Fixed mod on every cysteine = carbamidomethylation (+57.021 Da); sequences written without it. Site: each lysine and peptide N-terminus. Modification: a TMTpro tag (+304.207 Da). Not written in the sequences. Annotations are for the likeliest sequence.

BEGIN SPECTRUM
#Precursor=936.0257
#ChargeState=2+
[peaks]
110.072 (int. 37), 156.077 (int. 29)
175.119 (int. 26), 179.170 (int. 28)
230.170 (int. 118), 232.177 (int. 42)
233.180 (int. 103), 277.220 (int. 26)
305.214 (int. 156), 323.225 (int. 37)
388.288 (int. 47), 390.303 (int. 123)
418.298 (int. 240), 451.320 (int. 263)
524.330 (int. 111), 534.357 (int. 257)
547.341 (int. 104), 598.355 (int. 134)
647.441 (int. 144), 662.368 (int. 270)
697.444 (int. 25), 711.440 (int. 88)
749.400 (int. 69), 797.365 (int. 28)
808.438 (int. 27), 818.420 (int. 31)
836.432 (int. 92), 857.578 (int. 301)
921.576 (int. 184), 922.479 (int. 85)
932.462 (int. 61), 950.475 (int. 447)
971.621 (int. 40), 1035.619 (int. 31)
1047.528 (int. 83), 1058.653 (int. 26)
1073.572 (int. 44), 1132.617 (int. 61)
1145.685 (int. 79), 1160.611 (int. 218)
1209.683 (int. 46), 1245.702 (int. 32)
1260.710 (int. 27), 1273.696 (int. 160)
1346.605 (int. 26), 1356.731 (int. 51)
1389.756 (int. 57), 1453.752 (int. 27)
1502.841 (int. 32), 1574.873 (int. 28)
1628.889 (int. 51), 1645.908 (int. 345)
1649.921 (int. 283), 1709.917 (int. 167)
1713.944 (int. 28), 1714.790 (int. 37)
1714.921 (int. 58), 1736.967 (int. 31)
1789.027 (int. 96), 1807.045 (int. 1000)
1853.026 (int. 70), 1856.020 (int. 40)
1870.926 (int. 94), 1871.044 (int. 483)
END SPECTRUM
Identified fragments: 451.320 [y_1+ +K] | 598.355 [y_2+ +M[Oxidation]] | 711.440 [y_3+ +L] | 921.576 [y_5+ +PL] | 1035.619 [y_6+ +N] | 1209.683 [y_8+ +SS] | 1453.752 [y_10+ +ED] | 418.298 [b_1+ +I] | 547.341 [b_2+ +E] | 662.368 [b_3+ +D] | 749.400 [b_4+ +S] | 836.432 [b_5+ +S] | 950.475 [b_6+ +N] | 1047.528 [b_7+ +P] | 1160.611 [b_8+ +L] | 1273.696 [b_9+ +L] | 534.357 [y_2-CH4SO+] | 647.441 [y_3-CH4SO+] | 857.578 [y_5-CH4SO+] | 971.621 [y_6-CH4SO+] | 1058.653 [y_7-CH4SO+] | 1145.685 [y_8-CH4SO+] | 1260.710 [y_9-CH4SO+] | 1389.756 [y_10-CH4SO+] | 818.420 [b_5-H2O+] | 932.462 [b_6-H2O+] | 1356.731 [b_10-CH4SO+] | 390.303 [a_1+] | 808.438 [a_5+] | 922.479 [a_6+] | 1132.617 [a_8+] | 1245.702 [a_9+] | 1871.044 [prec+] | 305.214 [intact tag]
Likeliest peptide: IEDSSNPLLM[Oxidation]K
Conf.: 99%
Chemical formula: C69[13C]14H141N15[15N]4O26S; Calculated mass: 1870.0367 Da; Share of listed intensity explained: 59%; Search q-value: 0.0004; Observed mass: 1870.037 Da; Stretches of unproven order: none

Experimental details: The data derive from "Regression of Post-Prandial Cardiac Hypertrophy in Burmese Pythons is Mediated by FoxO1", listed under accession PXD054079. Sample from Python bivittatus. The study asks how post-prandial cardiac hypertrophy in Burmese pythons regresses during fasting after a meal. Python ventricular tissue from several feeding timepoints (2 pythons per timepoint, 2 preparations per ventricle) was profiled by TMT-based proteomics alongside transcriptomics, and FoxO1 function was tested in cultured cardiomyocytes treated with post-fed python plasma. Sample details: material: heart ventricle tissue; mixed: pooled feeding timepoints (TMT multiplex). The proteins were cleaved with trypsin. Acquisition was done on Q Exactive HF-X. Note that fragments of known charge are reported as if singly charged.